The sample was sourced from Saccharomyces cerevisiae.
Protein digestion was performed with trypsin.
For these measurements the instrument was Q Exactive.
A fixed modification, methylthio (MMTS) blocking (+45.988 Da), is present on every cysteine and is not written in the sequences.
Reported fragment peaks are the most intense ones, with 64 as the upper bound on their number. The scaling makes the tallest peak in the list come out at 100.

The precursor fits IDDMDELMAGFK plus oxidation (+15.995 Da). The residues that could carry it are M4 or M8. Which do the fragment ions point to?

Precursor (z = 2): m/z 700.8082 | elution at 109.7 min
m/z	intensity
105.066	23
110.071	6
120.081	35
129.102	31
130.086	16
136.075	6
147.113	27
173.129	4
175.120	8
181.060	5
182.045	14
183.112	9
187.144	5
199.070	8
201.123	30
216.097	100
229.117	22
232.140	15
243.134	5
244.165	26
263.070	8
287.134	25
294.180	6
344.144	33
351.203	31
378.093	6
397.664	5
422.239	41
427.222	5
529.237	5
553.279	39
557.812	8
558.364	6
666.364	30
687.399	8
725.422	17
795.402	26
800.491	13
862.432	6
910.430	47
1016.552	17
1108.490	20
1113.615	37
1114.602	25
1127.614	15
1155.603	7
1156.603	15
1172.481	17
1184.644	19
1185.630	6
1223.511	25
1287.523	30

What is seen for y5 at 553.279, y6 at 666.364 and y8 at 910.430 fits M4 and does not fit M8. The site of modification is M4; the peptide is IDDM(+15.99)DELMAGFK.

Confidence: high
Annotated peaks: 120.081 [F immonium] | 129.102 [y1-H2O] | 130.086 [y1-NH3] | 147.113 [y1] | 201.123 [a2] | 229.117 [b2] | 243.134 [internal EL] | 263.070 [internal DM(+15.99)] | 294.180 [y2] | 344.144 [b3] | 351.203 [y3] | 378.093 [internal DDM(+15.99)] | 422.239 [y4] | 529.237 [y9^2] | 553.279 [y5] | 666.364 [y6] | 795.402 [y7] | 910.430 [y8] | 1108.490 [y10-CH4SO] | 1172.481 [y10] | 1287.523 [y11]